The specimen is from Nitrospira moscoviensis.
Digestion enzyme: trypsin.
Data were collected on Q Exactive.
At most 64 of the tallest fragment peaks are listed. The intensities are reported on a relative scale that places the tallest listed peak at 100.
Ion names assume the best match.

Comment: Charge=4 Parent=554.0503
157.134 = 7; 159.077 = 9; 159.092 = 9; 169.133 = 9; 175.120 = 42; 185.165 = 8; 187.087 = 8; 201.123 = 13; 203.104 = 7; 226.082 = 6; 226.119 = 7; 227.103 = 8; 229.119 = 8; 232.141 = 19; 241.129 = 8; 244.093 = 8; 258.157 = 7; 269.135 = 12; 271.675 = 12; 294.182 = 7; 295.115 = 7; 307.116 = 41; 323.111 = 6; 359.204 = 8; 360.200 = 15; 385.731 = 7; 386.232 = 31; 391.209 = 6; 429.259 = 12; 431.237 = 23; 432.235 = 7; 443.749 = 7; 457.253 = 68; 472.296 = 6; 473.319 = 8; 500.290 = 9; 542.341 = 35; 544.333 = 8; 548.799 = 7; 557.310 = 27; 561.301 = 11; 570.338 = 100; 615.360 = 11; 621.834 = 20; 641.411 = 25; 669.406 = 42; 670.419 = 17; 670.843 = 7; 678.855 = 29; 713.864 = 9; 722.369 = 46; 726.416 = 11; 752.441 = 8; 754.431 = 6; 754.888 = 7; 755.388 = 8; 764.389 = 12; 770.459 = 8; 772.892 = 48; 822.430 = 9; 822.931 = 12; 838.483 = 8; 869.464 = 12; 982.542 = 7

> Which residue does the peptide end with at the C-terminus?
It is arginine (R).

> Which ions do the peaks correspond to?
mz,ion
175.120,y1
201.123,internal-VT
226.082,internal-NE-H2O
229.119,internal-LD
241.129,b2-NH3
244.093,internal-NE
258.157,b2
360.200,y3
385.731,b7++
386.232,y7++
429.259,a4
431.237,y4
443.749,y8++
457.253,b4
500.290,y9++
542.341,a5
548.799,y10-NH3++
557.310,y10++
570.338,b5
615.360,y6
621.834,y11++
641.411,a6
669.406,b6
678.855,y12++
713.864,y13-NH3++
722.369,y13++
752.441,b7-H2O
754.431,y7-NH3
764.389,y14-NH3++
770.459,b7
772.892,y14++
822.430,y15++
822.931,y15++ iso1
869.464,y8-NH3
982.542,y9-NH3

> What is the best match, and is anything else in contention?
TRQALVTSNENLDRALAGQR
Confidence: very strong